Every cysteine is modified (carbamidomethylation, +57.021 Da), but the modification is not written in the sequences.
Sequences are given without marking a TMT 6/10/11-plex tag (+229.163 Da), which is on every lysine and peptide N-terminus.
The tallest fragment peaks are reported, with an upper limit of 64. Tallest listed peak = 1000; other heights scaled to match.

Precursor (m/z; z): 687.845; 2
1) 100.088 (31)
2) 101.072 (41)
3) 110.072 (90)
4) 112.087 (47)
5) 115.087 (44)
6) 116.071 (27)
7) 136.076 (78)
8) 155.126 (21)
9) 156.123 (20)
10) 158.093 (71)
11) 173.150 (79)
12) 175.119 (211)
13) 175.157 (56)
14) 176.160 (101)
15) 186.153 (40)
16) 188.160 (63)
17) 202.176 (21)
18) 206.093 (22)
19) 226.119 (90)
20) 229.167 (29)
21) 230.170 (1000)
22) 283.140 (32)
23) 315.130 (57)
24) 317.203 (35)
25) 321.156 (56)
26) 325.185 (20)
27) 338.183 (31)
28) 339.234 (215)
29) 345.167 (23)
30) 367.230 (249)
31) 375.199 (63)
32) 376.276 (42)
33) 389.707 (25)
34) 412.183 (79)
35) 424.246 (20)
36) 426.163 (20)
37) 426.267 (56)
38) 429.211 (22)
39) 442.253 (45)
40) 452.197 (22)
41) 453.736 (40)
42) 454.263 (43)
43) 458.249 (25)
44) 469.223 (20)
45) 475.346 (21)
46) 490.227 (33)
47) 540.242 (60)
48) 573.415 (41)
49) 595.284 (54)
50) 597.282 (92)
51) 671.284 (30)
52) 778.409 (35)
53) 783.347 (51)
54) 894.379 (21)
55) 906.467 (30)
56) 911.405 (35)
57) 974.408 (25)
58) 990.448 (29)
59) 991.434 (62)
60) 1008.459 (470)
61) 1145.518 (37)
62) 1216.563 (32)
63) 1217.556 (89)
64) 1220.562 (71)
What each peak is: 175.12 y1, 338.18 y2, 469.22 y3, 597.28 y4, 783.35 y6, 911.41 y7, 1008.46 y8, 367.23 b1, 325.19 b4^2+, 778.41 b5, 389.71 b5^2+, 906.47 b6, 453.74 b6^2+, 158.09 y1-NH3, 321.16 y2-NH3, 452.20 y3-NH3, 894.38 y7-NH3, 990.45 y8-H2O, 991.43 y8-NH3, 339.23 a1, 226.12 internal PQ, 283.14 internal PQG, 315.13 internal QGE, 412.18 internal PQGE, 540.24 internal PQGEQ, 671.28 internal PQGEQM, 101.07 Q immonium, 110.07 H immonium, 112.09 R-NH3 immonium, 136.08 Y immonium, 230.17 cleaved tag
Putative peptide: HPQGEQMYR
How sure: 0.99
PTMs: only the fixed ones | Share of listed intensity explained: 72% | Bonds covered: 8 of 8 | From protein: Plectin (Plec, Q9QXS1) | Protein's organism: Mus musculus | Measured neutral mass: 1373.675 Da

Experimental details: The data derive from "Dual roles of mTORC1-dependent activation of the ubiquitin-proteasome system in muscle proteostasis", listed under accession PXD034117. The sample comes from Mus musculus. Recorded for this sample: material: skeletal muscle. The proteins had been digested by trypsin. Measured on Q Exactive HF.